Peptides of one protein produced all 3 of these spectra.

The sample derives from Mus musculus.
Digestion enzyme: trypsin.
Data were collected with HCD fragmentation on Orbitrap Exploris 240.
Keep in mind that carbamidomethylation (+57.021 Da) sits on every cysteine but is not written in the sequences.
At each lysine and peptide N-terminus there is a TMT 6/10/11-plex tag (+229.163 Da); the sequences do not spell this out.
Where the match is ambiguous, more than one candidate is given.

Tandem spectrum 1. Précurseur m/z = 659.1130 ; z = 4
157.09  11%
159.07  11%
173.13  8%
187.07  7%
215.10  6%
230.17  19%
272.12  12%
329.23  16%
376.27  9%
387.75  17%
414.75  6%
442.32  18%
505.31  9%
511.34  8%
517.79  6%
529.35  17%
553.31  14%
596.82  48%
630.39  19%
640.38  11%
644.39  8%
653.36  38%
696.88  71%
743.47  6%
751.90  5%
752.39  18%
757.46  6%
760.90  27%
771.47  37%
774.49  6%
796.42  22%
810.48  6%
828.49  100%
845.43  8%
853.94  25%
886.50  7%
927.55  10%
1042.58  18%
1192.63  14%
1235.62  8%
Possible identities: {"VLSELGVDAQSLSAMEIREK": 0.99}
Assignments: y1 376.27; y2 505.31; y4 774.49; y4^2+ 387.75; y6^2+ 517.79; y7^2+ 553.31; y8 1192.63; y8^2+ 596.82; y9^2+ 653.36; y10^2+ 696.88; y11^2+ 760.90; y12^2+ 796.42; y13^2+ 853.94; b1 329.23; b2 442.32; b3 529.35; b5 771.47; b6 828.49; b7 927.55; b8 1042.58; y3-NH3 644.39; y4-NH3 757.46; y5-NH3 886.50; y11-H2O^2+ 751.90; y11-NH3^2+ 752.39; y13-NH3^2+ 845.43; b3-H2O 511.34; b4-H2O 640.38; b6-H2O 810.48; a5 743.47; int(GV) 157.09; int(SA) 159.07; int(DA) 187.07; int(VD) 215.10; int(GVD) 272.12; intact tag 230.17

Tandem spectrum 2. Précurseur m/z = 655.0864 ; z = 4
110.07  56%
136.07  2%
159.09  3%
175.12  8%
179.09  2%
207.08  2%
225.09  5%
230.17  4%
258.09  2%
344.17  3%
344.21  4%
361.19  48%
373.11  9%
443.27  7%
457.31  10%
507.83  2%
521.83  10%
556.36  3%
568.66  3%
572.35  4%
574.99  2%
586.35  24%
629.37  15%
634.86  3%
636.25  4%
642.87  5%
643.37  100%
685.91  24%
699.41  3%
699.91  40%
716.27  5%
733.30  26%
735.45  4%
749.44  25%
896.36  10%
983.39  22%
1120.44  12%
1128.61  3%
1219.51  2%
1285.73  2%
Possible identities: {"NVLKEENIVHSYPCDWR": 0.99}
Assignments: y1 175.12; y2 361.19; y4 636.25; y5 733.30; y6 896.36; y7 983.39; y8 1120.44; y9 1219.51; b1 344.21; b2 443.27; b3 556.36; b4^2+ 457.31; b5^2+ 521.83; b6^2+ 586.35; b7 1285.73; b7^2+ 643.37; b8^2+ 699.91; b9^2+ 749.44; y2-NH3 344.17; y5-NH3 716.27; b7-NH3^2+ 634.86; int(HS-H2O) 207.08; int(HS) 225.09; int(PC) 258.09; int(PCD) 373.11; imm H 110.07; imm Y 136.07; imm W 159.09; intact tag 230.17

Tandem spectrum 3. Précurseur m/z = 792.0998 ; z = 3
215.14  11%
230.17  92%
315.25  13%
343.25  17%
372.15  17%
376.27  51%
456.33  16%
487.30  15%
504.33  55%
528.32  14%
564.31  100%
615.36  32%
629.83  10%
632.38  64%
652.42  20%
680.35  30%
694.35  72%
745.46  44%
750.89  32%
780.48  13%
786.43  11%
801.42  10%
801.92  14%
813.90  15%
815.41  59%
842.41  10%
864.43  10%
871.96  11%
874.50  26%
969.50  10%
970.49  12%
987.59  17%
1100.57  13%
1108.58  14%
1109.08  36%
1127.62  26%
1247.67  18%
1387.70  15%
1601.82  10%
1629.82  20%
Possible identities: {"LLGRQQSDMELEIQQK": 0.99}
Assignments: y1 376.27; y2 504.33; y3 632.38; y4 745.46; y5 874.50; y6 987.59; y8 1247.67; b1 343.25; b2 456.33; b8 1127.62; b8^2+ 564.31; b9^2+ 629.83; b10 1387.70; b10^2+ 694.35; b11^2+ 750.89; b12 1629.82; b12^2+ 815.41; b13^2+ 871.96; y2-NH3 487.30; y3-NH3 615.36; b4-NH3 652.42; b5-NH3 780.48; a1 315.25; a12 1601.82; precursor-NH3^3+ 786.43; intact tag 230.17

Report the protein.
Isoleucine--tRNA ligase, mitochondrial (Iars2, Q8BIJ6).

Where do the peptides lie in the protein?
LLGRQQSDMELEIQQK (75-90), VLSELGVDAQSLSAMEIREK (164-183), NVLKEENIVHSYPCDWR (452-468).

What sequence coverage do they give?
53 of the 1012 residues, or 5%.